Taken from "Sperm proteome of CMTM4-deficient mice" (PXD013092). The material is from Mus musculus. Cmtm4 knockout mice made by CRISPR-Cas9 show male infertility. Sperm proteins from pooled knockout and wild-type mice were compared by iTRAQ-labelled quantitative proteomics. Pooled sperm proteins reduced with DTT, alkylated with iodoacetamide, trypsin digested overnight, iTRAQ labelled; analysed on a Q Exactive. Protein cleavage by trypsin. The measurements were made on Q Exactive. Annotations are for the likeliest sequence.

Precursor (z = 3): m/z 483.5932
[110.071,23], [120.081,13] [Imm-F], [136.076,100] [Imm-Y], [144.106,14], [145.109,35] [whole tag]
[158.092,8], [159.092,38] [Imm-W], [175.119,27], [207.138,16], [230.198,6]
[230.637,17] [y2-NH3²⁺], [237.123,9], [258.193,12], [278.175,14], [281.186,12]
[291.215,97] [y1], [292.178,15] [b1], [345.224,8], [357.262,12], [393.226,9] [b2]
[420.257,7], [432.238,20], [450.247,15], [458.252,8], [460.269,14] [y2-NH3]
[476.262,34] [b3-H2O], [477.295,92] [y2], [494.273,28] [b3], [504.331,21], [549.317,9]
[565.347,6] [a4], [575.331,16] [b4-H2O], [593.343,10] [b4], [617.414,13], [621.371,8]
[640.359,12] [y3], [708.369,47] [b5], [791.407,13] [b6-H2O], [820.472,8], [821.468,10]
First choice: [iTRAQ4plex]-FTTVDTYWK[iTRAQ4plex]
Estimated probability: 0.99
PTMs: an iTRAQ 4-plex tag on the N-terminus and an iTRAQ 4-plex tag on K9
Chemical formula: C64[13C]6H101N13[15N]2O18
Intensity explained: 68%
Backbone bonds with an ion: 8 of 8
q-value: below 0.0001
Protein: Dynein axonemal heavy chain 3 (Dnah3, Q8BW94)
Protein positions: 1080-1088
Organism: Mus musculus
Precursor neutral mass: 1447.758 Da
Stretches of unproven order: none